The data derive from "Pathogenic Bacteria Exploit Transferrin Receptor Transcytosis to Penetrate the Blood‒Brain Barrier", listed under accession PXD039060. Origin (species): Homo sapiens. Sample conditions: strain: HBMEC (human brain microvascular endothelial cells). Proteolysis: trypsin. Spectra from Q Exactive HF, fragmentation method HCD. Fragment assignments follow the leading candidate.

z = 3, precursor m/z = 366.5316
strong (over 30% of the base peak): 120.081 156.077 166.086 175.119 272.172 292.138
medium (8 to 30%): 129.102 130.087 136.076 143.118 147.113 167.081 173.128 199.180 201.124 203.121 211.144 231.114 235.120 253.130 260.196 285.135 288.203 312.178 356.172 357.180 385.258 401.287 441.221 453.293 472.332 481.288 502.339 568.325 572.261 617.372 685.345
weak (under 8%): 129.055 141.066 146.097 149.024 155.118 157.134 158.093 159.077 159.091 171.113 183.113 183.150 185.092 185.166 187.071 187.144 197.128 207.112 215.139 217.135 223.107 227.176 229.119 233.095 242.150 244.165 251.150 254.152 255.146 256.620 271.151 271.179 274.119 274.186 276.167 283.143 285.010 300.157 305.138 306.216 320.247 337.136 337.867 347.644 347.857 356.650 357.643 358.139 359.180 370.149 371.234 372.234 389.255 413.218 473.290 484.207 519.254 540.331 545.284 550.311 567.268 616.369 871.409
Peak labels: 175.119: y(1) +R | 312.178: y(2) +H | 441.221: y(3) +E | 572.261: y(4) +M | 685.345: y(5) +I | 871.409: y(7) +GE | 227.176: b(2) +LL | 158.093: y(1)-NH3 | 199.180: a(2)
Best hit: LLGEIMEHR (90%)
PTMs: none; Theoretical neutral mass: 1096.5699 Da; Share of listed intensity explained: 11%; Bond coverage: 6 of 8; Observed mass: 1096.573 Da; Order not fixed by the main ion series: G3-E4